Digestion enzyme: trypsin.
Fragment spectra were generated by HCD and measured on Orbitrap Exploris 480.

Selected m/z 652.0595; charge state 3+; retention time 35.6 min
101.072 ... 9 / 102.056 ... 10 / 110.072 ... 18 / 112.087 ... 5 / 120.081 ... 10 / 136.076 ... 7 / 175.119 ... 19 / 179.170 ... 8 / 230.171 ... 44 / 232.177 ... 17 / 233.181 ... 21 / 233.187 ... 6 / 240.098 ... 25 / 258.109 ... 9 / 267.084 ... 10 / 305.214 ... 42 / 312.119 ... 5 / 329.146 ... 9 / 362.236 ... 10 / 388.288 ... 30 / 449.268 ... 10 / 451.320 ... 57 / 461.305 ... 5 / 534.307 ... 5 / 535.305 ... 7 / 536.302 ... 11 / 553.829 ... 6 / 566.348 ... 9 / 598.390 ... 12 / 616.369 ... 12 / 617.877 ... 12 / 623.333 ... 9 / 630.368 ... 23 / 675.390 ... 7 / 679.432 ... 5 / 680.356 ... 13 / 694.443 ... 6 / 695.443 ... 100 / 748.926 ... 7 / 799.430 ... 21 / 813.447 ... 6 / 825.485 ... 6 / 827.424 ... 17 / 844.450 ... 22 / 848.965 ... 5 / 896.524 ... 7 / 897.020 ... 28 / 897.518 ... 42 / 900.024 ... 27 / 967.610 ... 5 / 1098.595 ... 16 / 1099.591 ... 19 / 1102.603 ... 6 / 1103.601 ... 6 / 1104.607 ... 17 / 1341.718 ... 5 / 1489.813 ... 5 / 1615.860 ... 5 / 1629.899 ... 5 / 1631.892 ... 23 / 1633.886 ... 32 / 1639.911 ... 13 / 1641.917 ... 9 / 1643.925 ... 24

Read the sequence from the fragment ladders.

A neutral mass of 1953.157 Da follows from the precursor at m/z 652.0595 with charge 3+.

From a start of water plus a proton (19.018), the y ions read from the C-terminal end:
y1 451.320: +432.302 = K(+304.21)
y2 598.390: +147.070 = F
y3 695.443: +97.053 = P
Beyond the last y ion, up to the whole peptide (MH+): 1258.72 = residues left unassigned

Series: b; read from: N-terminus; start: a proton (1.007):
b1 362.236: +361.229 = G with the terminal +304.21
b2 449.268: +87.032 = S
b3 536.302: +87.034 = S
b4 623.333: +87.031 = S
b5 680.356: +57.023 = G
b6 827.424: +147.068 = F

b 827.424 plus y 695.443 differs from the neutral mass plus two protons by 432.30 = K(+304.21)

Result: (+304.21)-GSSSGFK(+304.21)PFK(+304.21), 1953.151 Da (calculated).

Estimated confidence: very high
Interpreted peaks: imm(F) 120.081; cleaved tag 305.214; b1+ 362.236; b2+ 449.268; y1+ 451.320; b3+ 536.302; y2+ 598.390; b4+ 623.333; b7++ 630.368; b5+ 680.356; y3+ 695.443; a6+ 799.430; b6+ 827.424